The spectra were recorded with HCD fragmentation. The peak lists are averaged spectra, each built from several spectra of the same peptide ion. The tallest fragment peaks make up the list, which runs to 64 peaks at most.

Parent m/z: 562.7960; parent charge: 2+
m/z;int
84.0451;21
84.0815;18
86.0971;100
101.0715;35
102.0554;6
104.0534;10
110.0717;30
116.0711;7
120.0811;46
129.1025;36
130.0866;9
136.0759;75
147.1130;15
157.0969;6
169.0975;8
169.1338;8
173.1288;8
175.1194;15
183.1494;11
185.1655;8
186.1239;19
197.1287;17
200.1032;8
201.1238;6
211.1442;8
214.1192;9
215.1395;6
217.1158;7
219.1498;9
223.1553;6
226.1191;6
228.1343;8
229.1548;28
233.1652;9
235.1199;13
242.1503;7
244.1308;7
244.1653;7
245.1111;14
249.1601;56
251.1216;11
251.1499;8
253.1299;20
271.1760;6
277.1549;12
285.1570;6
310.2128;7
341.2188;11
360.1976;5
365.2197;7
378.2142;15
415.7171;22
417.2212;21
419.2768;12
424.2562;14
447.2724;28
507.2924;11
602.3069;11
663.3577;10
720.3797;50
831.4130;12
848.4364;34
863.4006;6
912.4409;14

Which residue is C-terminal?
Residue: arginine (R).

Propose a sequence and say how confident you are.
YLQGVFGNAR
Match probability: 99%

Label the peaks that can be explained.
84.05 [imm Q-NH3]; 86.10 [imm L/I]; 101.07 [imm Q]; 120.08 [imm F]; 129.10 [int. GV-CO]; 136.08 [imm Y]; 157.10 [int. GV]; 175.12 [y1+]; 242.15 [int. LQ]; 249.16 [a2+]; 277.15 [b2+]; 285.16 [int. QGV]; 360.20 [y3+]; 417.22 [y4+]; 663.36 [y6+]; 720.38 [y7+]; 831.41 [y8-NH3+]; 848.44 [y8+]

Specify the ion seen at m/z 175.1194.
The ion observed at m/z 175.1194 is y1+. It represents the last residue (R), charge 1+.

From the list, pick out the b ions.
b2.